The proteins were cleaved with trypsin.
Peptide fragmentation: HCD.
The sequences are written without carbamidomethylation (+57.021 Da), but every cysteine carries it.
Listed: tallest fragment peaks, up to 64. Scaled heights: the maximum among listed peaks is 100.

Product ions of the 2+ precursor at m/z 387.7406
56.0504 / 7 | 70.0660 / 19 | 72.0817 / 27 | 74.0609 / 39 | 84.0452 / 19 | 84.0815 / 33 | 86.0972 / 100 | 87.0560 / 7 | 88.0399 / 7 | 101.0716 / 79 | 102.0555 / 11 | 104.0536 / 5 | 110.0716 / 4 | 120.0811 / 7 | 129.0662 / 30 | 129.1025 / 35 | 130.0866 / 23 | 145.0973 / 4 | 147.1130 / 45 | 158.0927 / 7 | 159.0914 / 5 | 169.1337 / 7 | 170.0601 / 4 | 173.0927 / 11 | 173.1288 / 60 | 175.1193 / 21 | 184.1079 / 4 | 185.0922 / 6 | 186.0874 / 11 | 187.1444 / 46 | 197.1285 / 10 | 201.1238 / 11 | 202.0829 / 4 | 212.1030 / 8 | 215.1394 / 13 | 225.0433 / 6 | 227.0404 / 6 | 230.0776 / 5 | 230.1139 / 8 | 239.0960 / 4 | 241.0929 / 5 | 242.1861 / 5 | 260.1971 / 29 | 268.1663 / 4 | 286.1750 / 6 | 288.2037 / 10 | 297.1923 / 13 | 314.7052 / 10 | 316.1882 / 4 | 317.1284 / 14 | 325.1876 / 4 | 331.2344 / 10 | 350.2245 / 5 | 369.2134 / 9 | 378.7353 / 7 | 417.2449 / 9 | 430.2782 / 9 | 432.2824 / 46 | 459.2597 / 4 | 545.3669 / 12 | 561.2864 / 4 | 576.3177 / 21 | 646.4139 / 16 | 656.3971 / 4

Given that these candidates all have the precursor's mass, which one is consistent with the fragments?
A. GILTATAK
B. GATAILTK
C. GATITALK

C, GATITALK. The b and y ion matches total 1 for A, 5 for B and 8 for C.

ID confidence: high, 99%
Assignments: 147.1130 is y1, 260.1971 is y2, 331.2344 is y3, 432.2824 is y4, 545.3669 is y5, 646.4139 is y6, 129.0662 is b2, 230.1139 is b3, 129.1025 is y1-18, 130.0866 is y1-17, 242.1861 is y2-18, 314.7052 is y6-18^2+, 350.2245 is y7-18^2+, 212.1030 is b3-18, 325.1876 is b4-18, 101.0716 is a2, 378.7353 is precursor-18^2+, 145.0973 is internal-AT-28, 173.0927 is internal-AT, 187.1444 is internal-TI-28, 197.1285 is internal-TI-18, 215.1394 is internal-TI, 268.1663 is internal-ATI-18, 286.1750 is internal-ATI, 316.1882 is internal-TIT, 74.0609 is imm. T, 84.0815 is imm. K-17, 86.0972 is imm. L/I